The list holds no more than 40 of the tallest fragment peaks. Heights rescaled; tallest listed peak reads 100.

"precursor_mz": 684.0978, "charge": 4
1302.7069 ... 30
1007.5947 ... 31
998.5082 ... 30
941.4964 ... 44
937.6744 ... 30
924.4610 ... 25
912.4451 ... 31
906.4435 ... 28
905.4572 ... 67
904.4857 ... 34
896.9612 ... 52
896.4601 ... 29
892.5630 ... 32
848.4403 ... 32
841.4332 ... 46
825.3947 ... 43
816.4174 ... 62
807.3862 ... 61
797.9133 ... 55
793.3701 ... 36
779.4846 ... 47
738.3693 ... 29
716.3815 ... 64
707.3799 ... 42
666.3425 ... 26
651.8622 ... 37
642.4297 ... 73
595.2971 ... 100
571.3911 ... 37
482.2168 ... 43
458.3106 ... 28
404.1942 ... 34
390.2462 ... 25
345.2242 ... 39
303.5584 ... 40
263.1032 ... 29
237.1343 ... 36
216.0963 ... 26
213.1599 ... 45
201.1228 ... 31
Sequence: HVMNLE[Methyl]SVNTYEGTHDIHALILGR, very likely, 90%
Mods: methylation on E6
Chemical formula: C119H189N35O37S
Mass error: -3.0 ppm
Intensity explained: 72%
Cleavages seen: 17 of 23
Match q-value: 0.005
Taxon: Bos taurus
Measured neutral mass: 2732.362 Da
Order taken from the database: H1-V2, M3-N4, G13-H15, L22-R24
Fragment matches:
1302.7069 ... 30 <y12>
1007.5947 ... 31 <y9>
998.5082 ... 30 <y18^2+>
941.4964 ... 44 <?>
937.6744 ... 30 <?>
924.4610 ... 25 <b8>
912.4451 ... 31 <?>
906.4435 ... 28 <b8-18>
905.4572 ... 67 <y16^2+>
904.4857 ... 34 <?>
896.9612 ... 52 <y16-17^2+>
896.4601 ... 29 <y16-18^2+>
892.5630 ... 32 <y8>
848.4403 ... 32 <y15^2+>
841.4332 ... 46 <?>
825.3947 ... 43 <b7>
816.4174 ... 62 <?>
807.3862 ... 61 <b7-18>
797.9133 ... 55 <y14^2+>
793.3701 ... 36 <?>
779.4846 ... 47 <y7>
738.3693 ... 29 <b6>
716.3815 ... 64 <y13^2+>
707.3799 ... 42 <y13-18^2+>
666.3425 ... 26 <?>
651.8622 ... 37 <y12^2+>
642.4297 ... 73 <y6>
595.2971 ... 100 <b5>
571.3911 ... 37 <y5>
482.2168 ... 43 <b4>
458.3106 ... 28 <y4>
404.1942 ... 34 <b7-18^2+>
390.2462 ... 25 <y7^2+>
345.2242 ... 39 <y3>
303.5584 ... 40 <?>
263.1032 ... 29 <?>
237.1343 ... 36 <b2>
216.0963 ... 26 <internal NT>
213.1599 ... 45 <?>
201.1228 ... 31 <?>

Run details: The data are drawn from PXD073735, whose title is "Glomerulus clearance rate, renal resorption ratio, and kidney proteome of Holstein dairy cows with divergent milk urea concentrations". The sample was taken from Bos taurus. Sample details: strain: German Holstein; material: kidney cortex and medulla; medium: total mixed ration, 15% crude protein. The protease here was trypsin. The mass spectrometer was Q Exactive HF.